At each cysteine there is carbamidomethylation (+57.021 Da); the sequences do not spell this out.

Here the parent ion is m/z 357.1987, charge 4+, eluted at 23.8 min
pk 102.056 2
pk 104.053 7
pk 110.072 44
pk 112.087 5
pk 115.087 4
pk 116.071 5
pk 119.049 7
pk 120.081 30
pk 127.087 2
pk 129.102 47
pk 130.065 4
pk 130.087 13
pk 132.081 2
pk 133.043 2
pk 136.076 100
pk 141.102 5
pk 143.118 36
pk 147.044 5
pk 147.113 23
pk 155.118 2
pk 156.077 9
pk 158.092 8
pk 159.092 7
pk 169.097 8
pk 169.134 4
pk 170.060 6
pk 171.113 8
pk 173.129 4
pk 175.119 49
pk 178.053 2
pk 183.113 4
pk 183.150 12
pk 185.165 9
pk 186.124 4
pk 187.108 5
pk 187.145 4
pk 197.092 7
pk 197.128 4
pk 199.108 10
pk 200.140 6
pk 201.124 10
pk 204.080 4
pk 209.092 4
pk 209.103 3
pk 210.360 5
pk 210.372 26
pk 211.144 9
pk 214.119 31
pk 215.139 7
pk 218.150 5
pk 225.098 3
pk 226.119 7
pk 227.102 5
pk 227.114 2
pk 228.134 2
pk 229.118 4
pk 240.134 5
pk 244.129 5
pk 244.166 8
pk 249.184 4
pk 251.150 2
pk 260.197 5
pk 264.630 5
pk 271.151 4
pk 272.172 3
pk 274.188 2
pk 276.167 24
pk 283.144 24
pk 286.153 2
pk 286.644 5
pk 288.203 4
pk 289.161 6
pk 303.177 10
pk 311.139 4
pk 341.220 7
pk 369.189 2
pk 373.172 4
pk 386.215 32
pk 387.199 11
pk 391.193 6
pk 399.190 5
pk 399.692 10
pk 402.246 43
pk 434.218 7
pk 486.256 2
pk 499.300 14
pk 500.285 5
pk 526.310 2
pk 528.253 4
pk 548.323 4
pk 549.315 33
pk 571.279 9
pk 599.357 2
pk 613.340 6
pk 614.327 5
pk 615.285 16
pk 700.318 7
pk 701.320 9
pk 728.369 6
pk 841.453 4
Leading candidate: LVDKEIISHDTR
Estimated confidence: 0.99
Next best: -
Theoretical neutral mass: 1424.7623 Da
Error: +2.3 ppm
Matched intensity: 18%
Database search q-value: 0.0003
Precursor neutral mass: 1424.766 Da
Fragment ions: imm E at 102.056, imm H at 110.072, imm R-NH3 at 112.087, y1-NH3 at 158.092, y1 at 175.119, a2 at 185.165, y4^2 at 264.630, y2 at 276.167, y3 at 391.193, y4 at 528.253, y5 at 615.285, y6 at 728.369, y7 at 841.453

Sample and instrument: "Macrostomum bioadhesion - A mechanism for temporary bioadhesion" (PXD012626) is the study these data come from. Species of origin: Macrostomum lignano. Recorded for this sample: strain: DV1; material: tail tissue; extract: deglycosylated. Cleaved with trypsin. Fragment spectra were generated by HCD and measured on Q Exactive.